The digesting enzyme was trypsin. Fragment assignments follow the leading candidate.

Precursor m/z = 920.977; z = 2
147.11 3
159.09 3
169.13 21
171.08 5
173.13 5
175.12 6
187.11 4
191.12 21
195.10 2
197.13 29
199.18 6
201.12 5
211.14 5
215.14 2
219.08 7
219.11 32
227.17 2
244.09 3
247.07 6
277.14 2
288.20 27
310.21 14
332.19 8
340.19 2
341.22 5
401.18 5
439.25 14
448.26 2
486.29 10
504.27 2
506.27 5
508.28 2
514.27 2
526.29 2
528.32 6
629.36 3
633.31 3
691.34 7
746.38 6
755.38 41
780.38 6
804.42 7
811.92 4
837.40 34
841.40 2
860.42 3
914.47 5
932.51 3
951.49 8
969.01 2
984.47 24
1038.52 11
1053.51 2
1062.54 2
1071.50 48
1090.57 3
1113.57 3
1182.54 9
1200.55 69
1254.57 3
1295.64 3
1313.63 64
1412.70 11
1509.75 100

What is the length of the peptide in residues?
It contains 16 residues.

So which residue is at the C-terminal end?
It is arginine (R).

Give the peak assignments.
* 175.12 = y1
* 288.20 = y2
* 504.27 = y4
* 633.31 = y5
* 780.38 = y6
* 837.40 = y7
* 984.47 = y8
* 1071.50 = y9
* 1200.55 = y10
* 1313.63 = y11
* 1412.70 = y12
* 1509.75 = y13
* 755.38 = y13²⁺
* 811.92 = y14²⁺
* 219.11 = b2
* 332.19 = b3
* 528.32 = b5
* 1182.54 = y10-H2O
* 191.12 = a2
* 169.13 = PV-CO internal
* 197.13 = PV internal
* 211.14 = LP internal
* 310.21 = LPV internal
* 439.25 = PVIE internal

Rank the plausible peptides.
1. AFLPVIESFGFETDLR, probability 0.99

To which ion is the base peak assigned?
The ion at m/z 1509.75 is y13, corresponding to the last 13 residues (PVIESFGFETDLR), charge 1+.